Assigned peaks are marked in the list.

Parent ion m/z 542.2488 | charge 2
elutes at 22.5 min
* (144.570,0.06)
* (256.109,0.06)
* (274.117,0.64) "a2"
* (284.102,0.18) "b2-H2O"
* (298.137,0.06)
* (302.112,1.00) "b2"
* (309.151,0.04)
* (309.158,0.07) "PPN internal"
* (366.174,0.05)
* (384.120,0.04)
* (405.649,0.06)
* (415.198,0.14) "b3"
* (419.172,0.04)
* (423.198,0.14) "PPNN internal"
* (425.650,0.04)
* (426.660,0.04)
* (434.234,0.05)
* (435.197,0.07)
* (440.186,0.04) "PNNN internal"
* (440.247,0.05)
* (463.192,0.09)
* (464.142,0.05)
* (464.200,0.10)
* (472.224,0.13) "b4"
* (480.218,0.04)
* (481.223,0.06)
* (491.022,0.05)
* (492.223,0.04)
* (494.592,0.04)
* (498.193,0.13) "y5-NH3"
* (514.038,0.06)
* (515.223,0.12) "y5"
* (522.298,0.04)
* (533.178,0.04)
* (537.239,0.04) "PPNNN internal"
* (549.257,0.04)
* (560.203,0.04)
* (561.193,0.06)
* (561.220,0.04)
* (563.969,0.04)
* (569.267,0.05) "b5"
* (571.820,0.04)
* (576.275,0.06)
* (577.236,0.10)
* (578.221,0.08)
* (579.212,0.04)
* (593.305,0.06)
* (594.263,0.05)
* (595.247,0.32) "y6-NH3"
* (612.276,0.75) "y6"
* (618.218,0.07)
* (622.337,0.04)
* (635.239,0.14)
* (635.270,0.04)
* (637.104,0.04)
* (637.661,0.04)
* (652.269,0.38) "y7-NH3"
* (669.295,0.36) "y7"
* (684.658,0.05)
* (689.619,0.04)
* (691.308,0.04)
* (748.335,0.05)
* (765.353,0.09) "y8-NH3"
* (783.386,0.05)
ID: DWIGPPNNNG [fairly confident]
Formula: C47H66N14O16
Theoretical neutral mass: 1082.4781 Da
Mass error: +4.5 ppm
Bonds covered: 4 of 9
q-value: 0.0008
Neutral mass: 1082.483 Da
Order not fixed by the main ion series: D1-W2, P6-G10

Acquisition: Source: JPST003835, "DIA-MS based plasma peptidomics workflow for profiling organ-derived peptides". The sample material stems from Mus musculus. No protease was used to prepare these peptides. Recorded on timsTOF HT.